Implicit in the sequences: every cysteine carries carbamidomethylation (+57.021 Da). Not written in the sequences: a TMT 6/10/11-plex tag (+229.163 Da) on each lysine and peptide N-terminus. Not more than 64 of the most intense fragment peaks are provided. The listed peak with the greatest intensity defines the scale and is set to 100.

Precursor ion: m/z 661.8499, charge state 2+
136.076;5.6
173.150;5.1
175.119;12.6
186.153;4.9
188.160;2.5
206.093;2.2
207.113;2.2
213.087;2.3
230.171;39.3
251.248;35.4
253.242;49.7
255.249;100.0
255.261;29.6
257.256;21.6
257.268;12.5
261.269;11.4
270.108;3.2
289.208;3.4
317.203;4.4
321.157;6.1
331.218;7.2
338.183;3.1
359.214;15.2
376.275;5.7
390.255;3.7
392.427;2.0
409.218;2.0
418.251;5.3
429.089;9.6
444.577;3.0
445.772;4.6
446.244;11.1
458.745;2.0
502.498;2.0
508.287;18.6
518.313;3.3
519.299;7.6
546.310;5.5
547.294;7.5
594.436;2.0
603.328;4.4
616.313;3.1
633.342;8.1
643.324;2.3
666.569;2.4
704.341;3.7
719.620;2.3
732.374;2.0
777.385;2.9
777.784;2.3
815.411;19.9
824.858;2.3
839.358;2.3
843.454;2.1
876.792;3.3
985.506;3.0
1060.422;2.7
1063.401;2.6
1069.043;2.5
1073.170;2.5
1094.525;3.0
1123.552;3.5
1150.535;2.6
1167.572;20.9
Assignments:
175.12	y1 +R
338.18	y2 +Y
409.22	y3 +A
508.29	y4 +V
777.39	y7 +GPD
317.20	b1 +S
418.25	b2 +T
546.31	b3 +Q
603.33	b4 +G
815.41	b6 +PD
985.51	b8 +VA
321.16	y2-NH3
289.21	a1
390.26	a2
518.31	a3
136.08	imm Y
230.17	intact tag
Interpretation: STQGPDVAYR
Confidence: confident, 99%
PTMs: only the fixed ones; Elemental formula: C54[13C]4H92N15[15N]O19; Monoisotopic mass: 1321.6829 Da; Mass error: +1.8 ppm; Bond coverage: 8 of 9; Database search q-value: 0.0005

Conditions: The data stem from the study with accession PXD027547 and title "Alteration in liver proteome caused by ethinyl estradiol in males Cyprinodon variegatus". Species of origin: Cyprinodon variegatus. Sample conditions: run type: fraction series; material: liver; sex: male; TMT mix: 5 ethinyl estradiol 100 ng/L pools and 5 solvent control (DMSO) pools; time: 7 days exposure. Proteins were digested with trypsin. Acquisition was done on LTQ Orbitrap Elite.